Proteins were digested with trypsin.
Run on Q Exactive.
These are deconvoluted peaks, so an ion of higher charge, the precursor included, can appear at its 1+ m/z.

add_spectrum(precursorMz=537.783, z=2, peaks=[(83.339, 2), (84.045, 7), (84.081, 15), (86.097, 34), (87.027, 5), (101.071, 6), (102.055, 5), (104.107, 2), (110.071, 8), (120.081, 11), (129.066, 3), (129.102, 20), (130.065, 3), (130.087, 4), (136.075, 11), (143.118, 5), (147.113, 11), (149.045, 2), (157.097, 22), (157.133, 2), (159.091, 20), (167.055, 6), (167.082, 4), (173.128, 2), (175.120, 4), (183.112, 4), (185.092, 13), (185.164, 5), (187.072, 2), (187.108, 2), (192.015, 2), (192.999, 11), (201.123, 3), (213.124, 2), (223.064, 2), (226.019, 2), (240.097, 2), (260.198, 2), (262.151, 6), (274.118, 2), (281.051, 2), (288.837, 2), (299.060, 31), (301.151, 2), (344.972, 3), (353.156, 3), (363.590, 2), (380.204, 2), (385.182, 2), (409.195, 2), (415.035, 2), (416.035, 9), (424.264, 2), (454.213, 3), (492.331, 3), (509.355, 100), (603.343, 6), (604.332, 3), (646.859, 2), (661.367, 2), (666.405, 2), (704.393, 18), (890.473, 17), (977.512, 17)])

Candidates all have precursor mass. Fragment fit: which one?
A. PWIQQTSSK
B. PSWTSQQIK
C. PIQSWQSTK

B (PSWTSQQIK). b and y ions matched: 2 for A, 7 for B and 2 for C.

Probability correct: 0.99
Explained peaks:
84.045 → Imm-Q-17
84.081 → Imm-K-17
86.097 → Imm-L/I
101.071 → Imm-Q
129.102 → y_1-18
130.087 → y_1-17
147.113 → y_1
157.097 → a_2
159.091 → Imm-W
167.082 → b_2-18
185.092 → b_2
260.198 → y_2
353.156 → b_3-18
454.213 → b_4-18
603.343 → y_5
704.393 → y_6
890.473 → y_7
977.512 → y_8